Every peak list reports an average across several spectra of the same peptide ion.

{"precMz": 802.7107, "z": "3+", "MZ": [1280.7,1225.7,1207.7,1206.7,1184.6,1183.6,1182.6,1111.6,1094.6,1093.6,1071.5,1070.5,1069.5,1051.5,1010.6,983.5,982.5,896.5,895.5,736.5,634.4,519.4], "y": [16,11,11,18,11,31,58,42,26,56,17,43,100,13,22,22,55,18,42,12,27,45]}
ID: TAAWLHSDQTILSSC[Carbamidomethyl]TDMGGVR
Estimated probability: 90%
Modifications: carbamidomethylation on C15 | Chemical formula: C100H160N30O35S2 | Bonds covered: 8 of 21
Annotation: y5 = 519.4 | y6 = 634.4 | y8 = 895.5 | y8 13C = 896.5 | y9 = 982.5 | y9 13C = 983.5 | b9 = 1010.6 | y10-H2O = 1051.5 | y10 = 1069.5 | y10 13C = 1070.5 | b10-H2O = 1093.6 | b10 = 1111.6 | y11 = 1182.6 | y11 13C = 1183.6 | b11-H2O = 1206.7 | b11-H2O 13C = 1207.7

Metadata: Organism(s): Zea mays. The spectra were recorded with HCD fragmentation. Fragment tolerance: 0.5 m/z.